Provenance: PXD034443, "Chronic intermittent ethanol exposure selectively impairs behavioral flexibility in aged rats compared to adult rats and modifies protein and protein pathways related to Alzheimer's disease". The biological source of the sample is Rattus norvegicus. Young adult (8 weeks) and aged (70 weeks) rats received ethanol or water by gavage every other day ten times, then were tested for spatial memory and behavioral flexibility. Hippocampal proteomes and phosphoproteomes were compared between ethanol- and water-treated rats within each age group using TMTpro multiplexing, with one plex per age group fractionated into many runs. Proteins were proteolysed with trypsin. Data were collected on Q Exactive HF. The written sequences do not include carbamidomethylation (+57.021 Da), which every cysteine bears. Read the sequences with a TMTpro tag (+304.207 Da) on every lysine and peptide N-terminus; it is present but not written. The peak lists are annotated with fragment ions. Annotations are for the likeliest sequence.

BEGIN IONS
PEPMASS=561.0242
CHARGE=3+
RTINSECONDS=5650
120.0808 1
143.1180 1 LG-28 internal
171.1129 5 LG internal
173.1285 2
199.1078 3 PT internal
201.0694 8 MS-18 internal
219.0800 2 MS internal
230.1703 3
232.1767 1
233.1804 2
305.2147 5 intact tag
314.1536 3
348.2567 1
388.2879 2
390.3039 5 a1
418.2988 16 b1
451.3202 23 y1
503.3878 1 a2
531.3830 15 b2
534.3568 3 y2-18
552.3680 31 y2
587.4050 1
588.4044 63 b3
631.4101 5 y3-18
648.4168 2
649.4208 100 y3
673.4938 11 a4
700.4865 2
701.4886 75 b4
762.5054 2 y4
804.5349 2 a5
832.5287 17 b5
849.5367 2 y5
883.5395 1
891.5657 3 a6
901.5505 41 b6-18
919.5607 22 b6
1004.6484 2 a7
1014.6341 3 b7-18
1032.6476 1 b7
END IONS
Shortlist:
  LLGLMSLPTK (99%)
Formula: C65[13C]14H139N13[15N]4O19S
Error: +0.2 ppm
Intensity explained: 96%
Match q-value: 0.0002
Protein: Rabenosyn, RAB effector (Rbsn, D3ZL11)
Protein positions: 369-378
Taxon: Rattus norvegicus
Neutral mass: 1680.051 Da
Order taken from the database: none